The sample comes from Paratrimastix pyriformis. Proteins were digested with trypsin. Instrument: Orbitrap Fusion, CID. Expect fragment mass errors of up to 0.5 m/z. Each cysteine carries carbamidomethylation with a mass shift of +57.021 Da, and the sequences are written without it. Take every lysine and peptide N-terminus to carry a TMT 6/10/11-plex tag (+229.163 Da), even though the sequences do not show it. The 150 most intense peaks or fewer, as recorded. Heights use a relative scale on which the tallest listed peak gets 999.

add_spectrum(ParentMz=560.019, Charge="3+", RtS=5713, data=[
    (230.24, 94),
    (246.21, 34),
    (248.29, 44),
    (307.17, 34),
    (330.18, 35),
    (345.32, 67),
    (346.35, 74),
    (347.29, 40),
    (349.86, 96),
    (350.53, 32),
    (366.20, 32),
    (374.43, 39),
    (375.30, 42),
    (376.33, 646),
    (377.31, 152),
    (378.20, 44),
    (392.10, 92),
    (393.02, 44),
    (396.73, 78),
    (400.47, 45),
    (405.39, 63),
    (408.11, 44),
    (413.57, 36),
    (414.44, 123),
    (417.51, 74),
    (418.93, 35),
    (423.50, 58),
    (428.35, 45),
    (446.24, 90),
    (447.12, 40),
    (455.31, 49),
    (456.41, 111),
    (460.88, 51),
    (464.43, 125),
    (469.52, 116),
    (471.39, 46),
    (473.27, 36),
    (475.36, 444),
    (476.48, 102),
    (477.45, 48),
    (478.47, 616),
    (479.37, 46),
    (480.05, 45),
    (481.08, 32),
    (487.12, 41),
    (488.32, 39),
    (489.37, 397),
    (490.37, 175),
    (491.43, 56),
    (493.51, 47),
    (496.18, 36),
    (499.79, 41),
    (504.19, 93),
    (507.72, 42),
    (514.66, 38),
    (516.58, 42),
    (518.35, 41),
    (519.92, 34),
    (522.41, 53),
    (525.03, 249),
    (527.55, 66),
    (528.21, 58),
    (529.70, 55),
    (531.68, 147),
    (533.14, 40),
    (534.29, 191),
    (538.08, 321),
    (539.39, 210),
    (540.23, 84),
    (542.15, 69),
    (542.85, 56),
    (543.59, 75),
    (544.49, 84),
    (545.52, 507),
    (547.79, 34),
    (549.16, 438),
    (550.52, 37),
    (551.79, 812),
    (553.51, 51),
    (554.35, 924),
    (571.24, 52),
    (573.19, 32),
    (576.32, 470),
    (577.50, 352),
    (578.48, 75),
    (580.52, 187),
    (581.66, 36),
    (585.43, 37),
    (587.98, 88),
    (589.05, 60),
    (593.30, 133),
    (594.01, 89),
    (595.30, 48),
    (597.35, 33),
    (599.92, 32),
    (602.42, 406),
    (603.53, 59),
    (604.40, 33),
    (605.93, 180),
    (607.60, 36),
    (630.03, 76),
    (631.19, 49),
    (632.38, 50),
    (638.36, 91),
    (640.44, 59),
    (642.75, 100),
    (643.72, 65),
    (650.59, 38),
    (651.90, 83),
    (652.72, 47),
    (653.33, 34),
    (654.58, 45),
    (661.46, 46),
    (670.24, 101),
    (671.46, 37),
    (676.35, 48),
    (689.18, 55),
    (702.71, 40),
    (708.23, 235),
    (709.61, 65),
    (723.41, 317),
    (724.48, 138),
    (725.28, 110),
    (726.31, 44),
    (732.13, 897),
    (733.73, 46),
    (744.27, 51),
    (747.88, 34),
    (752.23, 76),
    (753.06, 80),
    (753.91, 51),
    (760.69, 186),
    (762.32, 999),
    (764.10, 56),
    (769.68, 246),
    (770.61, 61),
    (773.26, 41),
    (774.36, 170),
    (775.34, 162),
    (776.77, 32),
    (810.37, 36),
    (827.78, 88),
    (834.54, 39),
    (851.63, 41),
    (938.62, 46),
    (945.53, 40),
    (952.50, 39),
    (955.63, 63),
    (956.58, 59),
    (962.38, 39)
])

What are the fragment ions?
376.33 y1+, 475.36 y2+, 576.32 y3+, 723.41 y4+, 952.50 y6+, 414.44 b5++, 955.63 b6+, 478.47 b6++, 551.79 b7++, 602.42 b8++, 651.90 b9++, 469.52 b6-H2O++, 554.35 p-H2O+++, 377.31 y1+ isotope, 476.48 y2+ isotope, 724.48 y4+ isotope

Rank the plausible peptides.
RINLTQFTVK, probability 0.95

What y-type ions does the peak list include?
y1, y2, y3, y4 and y6.

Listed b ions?
b5, b6, b7, b8 and b9.